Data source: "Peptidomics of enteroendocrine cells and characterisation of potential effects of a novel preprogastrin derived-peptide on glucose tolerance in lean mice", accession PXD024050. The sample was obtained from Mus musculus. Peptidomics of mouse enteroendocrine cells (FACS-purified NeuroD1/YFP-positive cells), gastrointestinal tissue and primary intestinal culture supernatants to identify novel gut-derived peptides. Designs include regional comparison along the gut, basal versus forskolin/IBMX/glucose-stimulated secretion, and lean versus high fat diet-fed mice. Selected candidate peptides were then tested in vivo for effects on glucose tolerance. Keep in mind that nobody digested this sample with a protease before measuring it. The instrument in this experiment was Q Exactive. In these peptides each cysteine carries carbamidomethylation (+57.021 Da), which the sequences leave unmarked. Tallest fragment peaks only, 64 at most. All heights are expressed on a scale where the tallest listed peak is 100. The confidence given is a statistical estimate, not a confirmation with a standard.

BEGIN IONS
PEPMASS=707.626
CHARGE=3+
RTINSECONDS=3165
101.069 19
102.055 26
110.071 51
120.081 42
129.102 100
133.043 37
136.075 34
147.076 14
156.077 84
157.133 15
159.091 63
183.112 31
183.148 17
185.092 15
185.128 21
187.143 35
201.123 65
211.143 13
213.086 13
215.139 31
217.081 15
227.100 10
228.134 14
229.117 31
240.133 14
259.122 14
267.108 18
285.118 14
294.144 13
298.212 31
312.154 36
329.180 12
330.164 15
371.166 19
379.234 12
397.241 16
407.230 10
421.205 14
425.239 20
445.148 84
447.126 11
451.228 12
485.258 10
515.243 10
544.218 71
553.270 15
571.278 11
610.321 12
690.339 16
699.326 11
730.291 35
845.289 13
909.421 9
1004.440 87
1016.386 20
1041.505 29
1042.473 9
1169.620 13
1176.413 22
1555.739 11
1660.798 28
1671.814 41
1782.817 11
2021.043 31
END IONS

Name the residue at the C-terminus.
H = histidine.

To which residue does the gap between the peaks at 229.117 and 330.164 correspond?
With a residue mass of 101.048, threonine (T) matches the gap of 101.047.

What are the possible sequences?
EVTINADTTCGNDWVCEH 99%

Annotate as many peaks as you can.
102.055  a1
110.071  immonium H
133.043  immonium C(cam)
156.077  y1
159.091  immonium W
201.123  a2
229.117  b2
267.108  y2-H2O
285.118  y2
312.154  b3-H2O
329.180  TIN internal
330.164  b3
425.239  b4-H2O
445.148  y3
447.126  CGND internal
544.218  y4
610.321  b6-H2O
730.291  y5
1016.386  y8
1176.413  y9